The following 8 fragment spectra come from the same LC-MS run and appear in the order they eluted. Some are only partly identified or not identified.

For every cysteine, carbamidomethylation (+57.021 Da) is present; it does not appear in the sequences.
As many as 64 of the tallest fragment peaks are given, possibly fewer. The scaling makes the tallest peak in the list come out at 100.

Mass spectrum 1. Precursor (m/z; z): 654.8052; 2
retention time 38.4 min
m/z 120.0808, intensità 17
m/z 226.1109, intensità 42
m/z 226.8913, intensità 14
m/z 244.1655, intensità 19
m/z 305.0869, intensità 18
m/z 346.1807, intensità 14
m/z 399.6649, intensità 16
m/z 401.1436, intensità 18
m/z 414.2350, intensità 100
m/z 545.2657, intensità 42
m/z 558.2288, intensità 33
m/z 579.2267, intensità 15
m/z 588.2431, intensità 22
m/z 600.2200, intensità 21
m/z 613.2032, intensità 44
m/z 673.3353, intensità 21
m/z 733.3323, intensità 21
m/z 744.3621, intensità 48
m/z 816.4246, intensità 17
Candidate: GSCFLAQPESGR
Estimated probability: 90%
Mods: only the fixed ones | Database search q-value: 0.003 | Protein's organism: Homo sapiens | Measured neutral mass: 1307.596 Da | Order not shown by the fragments: G1-C3, F4-L5, P8-R12
Assigned peaks:
120.0808 → imm(F)
305.0869 → b3
545.2657 → y5
673.3353 → y6
744.3621 → y7

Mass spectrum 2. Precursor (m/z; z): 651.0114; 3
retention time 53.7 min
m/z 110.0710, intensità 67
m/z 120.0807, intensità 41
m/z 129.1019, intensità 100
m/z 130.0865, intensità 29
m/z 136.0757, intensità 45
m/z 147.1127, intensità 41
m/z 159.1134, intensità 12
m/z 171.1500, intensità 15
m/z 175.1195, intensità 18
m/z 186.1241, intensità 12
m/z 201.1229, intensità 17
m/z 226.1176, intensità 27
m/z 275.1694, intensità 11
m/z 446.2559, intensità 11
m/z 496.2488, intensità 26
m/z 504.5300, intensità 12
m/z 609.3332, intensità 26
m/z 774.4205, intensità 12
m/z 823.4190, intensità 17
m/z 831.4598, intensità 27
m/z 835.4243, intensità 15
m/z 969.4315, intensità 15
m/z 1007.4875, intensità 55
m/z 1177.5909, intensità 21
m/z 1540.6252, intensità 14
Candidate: [-18.0106]-EDLRLPEGDLGKEIEQK
Estimated probability: 65%
Measured neutral mass: 1950.012 Da
Assigned peaks:
129.1019 → y1-H2O
130.0865 → y1-NH3
147.1127 → y1
275.1694 → y2
496.2488 → b4
609.3332 → b5
774.4205 → y6
831.4598 → y7
835.4243 → b7
1007.4875 → b9
1177.5909 → b11

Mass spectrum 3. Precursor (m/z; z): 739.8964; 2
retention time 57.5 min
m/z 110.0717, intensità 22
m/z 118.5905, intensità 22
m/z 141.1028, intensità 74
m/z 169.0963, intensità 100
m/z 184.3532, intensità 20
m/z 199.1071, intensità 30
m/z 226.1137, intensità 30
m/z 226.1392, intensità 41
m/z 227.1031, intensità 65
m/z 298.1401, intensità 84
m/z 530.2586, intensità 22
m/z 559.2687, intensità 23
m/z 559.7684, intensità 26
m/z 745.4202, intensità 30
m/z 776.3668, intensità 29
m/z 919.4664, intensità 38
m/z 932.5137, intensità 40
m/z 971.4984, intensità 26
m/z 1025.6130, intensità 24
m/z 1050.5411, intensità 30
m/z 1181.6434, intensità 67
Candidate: APEPISTQSHSVLI
Estimated probability: 40%
Measured neutral mass: 1477.778 Da
Assigned peaks:
110.0717 → imm(H)
141.1028 → a2
169.0963 → b2
199.1071 → int PE-CO
227.1031 → int PE
298.1401 → b3
559.2687 → b11-H2O^2
559.7684 → b11-NH3^2
971.4984 → y9
1181.6434 → y11

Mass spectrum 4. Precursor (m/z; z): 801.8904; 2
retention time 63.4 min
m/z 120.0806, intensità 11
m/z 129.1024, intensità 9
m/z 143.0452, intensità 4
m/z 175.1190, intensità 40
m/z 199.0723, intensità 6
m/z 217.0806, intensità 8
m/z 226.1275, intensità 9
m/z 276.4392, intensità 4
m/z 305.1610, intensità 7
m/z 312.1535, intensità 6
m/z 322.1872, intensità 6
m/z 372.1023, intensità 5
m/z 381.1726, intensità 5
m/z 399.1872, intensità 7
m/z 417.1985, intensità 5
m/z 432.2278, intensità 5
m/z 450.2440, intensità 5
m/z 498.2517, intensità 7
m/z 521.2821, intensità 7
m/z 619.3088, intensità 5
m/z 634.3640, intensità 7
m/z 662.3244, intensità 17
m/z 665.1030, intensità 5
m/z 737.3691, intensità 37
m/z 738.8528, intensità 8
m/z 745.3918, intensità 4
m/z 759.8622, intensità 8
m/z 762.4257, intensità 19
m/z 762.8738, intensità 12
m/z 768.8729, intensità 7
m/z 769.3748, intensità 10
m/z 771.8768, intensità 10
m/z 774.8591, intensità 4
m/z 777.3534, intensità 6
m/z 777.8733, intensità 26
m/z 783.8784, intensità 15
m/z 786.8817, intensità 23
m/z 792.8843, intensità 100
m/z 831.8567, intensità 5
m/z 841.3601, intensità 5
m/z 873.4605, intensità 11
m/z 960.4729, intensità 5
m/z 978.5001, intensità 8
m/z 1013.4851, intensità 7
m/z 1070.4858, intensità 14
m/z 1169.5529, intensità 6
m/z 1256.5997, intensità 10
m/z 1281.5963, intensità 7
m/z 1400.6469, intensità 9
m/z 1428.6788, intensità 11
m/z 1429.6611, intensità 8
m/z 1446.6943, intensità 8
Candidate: ESISVSSEQLAQFR and a sodium ion in place of a proton (+21.982 Da), position not fixed by the fragments
Estimated probability: 90%
Protein's organism: Homo sapiens | Measured neutral mass: 1601.766 Da
Assigned peaks:
120.0806 → imm(F)
175.1190 → y1
199.0723 → b2-H2O
217.0806 → b2
305.1610 → y2-NH3
312.1535 → b3-H2O
322.1872 → y2
399.1872 → b4-H2O
417.1985 → b4
450.2440 → y3
498.2517 → b5-H2O
521.2821 → y4
634.3640 → y5
737.3691 → y13^2
745.3918 → y6-NH3
762.4257 → y6
792.8843 → precursor-H2O^2
841.3601 → b8
1070.4858 → y9-NH3
1169.5529 → y10-NH3
1256.5997 → y11-NH3
1281.5963 → b12
1428.6788 → b13

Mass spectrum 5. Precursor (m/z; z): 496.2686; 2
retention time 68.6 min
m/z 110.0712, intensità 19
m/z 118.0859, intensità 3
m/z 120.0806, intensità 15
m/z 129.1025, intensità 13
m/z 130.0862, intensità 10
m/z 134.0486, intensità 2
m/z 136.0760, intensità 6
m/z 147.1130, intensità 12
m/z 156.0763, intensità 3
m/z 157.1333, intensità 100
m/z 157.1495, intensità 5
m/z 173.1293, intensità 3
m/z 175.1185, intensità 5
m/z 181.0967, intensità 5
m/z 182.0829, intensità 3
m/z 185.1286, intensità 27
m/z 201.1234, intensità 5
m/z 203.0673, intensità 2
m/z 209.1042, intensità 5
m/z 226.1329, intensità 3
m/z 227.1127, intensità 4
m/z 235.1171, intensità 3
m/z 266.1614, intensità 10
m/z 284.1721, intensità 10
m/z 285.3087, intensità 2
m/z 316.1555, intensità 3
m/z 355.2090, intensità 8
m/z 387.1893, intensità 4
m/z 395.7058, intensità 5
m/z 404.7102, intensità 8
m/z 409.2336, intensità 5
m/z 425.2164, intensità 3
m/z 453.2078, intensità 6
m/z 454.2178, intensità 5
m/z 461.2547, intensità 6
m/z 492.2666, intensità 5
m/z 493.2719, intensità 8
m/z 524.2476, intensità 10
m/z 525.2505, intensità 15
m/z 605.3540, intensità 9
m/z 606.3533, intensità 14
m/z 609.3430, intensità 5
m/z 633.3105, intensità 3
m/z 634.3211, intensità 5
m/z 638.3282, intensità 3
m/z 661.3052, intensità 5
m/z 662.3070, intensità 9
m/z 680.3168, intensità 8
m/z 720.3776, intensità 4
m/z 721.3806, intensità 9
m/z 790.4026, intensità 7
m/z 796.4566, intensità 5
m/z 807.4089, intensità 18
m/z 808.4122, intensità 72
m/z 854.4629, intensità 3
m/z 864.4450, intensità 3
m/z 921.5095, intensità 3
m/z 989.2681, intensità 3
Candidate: ALSDLHAHK
Estimated probability: 99%
Mods: none | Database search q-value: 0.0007 | Protein's organism: Homo sapiens | Measured neutral mass: 990.523 Da | Order not shown by the fragments: A1-L2
Assigned peaks:
110.0712 → imm(H)
129.1025 → y1-H2O
130.0862 → y1-NH3
147.1130 → y1
157.1333 → a2
173.1293 → int LS-CO
185.1286 → b2
201.1234 → int LS
203.0673 → int SD
209.1042 → int HA
266.1614 → y2-H2O
284.1721 → y2
355.2090 → y3
387.1893 → b4
453.2078 → int SDLH
492.2666 → y4
605.3540 → y5
720.3776 → y6
807.4089 → y7

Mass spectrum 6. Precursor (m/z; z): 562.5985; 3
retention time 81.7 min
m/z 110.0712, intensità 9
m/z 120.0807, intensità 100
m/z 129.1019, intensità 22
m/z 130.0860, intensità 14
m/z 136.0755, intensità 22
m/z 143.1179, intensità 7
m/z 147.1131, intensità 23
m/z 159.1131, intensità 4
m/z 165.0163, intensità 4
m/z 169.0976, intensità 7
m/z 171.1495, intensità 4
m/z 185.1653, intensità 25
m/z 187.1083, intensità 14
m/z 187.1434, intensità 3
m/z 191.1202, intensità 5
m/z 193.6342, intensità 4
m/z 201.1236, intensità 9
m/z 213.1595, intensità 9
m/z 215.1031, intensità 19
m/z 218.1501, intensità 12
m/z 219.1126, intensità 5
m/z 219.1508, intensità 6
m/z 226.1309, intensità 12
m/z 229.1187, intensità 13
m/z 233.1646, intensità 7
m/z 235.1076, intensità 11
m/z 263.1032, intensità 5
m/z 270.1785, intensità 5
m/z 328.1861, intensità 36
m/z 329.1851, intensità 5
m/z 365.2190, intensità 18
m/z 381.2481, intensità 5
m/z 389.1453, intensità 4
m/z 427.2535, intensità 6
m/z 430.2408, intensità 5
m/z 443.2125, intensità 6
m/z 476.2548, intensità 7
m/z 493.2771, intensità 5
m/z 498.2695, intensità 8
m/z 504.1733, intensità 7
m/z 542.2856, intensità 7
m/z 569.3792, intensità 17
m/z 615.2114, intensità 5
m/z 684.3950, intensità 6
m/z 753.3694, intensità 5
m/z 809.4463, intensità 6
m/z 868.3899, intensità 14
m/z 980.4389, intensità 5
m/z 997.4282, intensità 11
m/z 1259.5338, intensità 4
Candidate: unknown
Measured neutral mass: 1684.774 Da

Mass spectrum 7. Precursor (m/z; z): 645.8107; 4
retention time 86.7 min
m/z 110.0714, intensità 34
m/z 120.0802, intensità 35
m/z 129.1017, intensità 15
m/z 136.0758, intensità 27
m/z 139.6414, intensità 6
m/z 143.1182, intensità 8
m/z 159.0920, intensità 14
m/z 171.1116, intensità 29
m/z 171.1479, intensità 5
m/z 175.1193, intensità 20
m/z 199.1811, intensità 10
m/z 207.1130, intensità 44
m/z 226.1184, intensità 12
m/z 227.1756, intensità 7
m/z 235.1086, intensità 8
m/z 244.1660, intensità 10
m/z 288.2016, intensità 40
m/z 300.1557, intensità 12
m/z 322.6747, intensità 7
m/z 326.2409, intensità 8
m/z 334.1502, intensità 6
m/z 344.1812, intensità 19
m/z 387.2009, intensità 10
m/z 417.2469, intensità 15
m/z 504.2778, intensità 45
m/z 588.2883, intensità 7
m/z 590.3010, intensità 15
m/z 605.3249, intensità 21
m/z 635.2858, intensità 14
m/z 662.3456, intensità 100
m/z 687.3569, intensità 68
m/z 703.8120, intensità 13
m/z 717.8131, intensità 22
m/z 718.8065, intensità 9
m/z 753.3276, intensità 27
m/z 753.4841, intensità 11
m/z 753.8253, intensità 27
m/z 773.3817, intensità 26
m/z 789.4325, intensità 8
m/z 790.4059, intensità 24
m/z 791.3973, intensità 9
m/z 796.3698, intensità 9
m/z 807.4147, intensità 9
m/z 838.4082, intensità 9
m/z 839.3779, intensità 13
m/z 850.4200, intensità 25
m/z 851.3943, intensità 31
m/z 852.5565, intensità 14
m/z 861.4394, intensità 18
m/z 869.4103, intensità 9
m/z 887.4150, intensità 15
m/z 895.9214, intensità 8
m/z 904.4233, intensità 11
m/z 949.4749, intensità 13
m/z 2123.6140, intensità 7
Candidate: LGEFWLGNDNIHALTAQGTSELR, carrying a calcium ion in place of two protons (+37.947 Da) at an undetermined site
Estimated probability: 90%
Protein's organism: Homo sapiens | Measured neutral mass: 2579.214 Da
Assigned peaks:
110.0714 → imm(H)
120.0802 → imm(F)
143.1182 → a2
159.0920 → imm(W)
171.1116 → b2
175.1193 → y1
288.2016 → y2
300.1557 → b3
322.6747 → y6-H2O^2
417.2469 → y3
504.2778 → y4
605.3249 → y5
662.3456 → y6
717.8131 → b12^2
753.3276 → b13^2
753.8253 → b13^2 13C
773.3817 → y7-NH3
790.4059 → y7
851.3943 → b15-H2O^2
861.4394 → y8
895.9214 → b16^2

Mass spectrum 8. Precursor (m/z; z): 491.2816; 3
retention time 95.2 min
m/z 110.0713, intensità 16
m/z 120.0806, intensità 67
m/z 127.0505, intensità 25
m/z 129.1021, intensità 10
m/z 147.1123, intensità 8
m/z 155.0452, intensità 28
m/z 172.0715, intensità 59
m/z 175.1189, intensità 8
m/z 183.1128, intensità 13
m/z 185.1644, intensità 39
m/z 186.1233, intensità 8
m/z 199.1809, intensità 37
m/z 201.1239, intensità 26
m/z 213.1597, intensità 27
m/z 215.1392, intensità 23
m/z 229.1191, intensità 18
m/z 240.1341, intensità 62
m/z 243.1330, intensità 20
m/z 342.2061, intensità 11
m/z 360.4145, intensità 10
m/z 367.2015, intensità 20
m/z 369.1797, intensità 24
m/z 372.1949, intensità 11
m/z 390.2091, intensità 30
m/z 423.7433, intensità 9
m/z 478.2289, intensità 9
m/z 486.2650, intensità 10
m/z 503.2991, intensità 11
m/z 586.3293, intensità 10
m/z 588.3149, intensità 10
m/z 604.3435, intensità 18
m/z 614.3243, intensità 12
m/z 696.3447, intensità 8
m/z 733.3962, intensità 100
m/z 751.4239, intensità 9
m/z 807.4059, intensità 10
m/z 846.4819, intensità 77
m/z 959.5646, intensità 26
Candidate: no confident match
Measured neutral mass: 1470.823 Da

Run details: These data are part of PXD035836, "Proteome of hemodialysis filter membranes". The biological material was derived from Homo sapiens. Proteins adsorbed to used hemodialysis filter membranes from end-stage renal disease patients were eluted with a chaotropic buffer and characterised by shotgun proteomics to define a core membrane-bound proteome. The design covers inter-patient variability (one dialyzer per patient, helixone versus standard polysulfone membranes) and intra-patient stability (four dialyzers of one patient over 10 days). Sample conditions: material: hemodialysis membrane eluate; clinical group: end stage renal disease; treatment: hemodialysis; extract: chaotropic buffer elution; time: day 9; method: Orbitrap Exploris 480 with FAIMS. Proteins were cut into peptides with trypsin. Precursor fragmentation: HCD.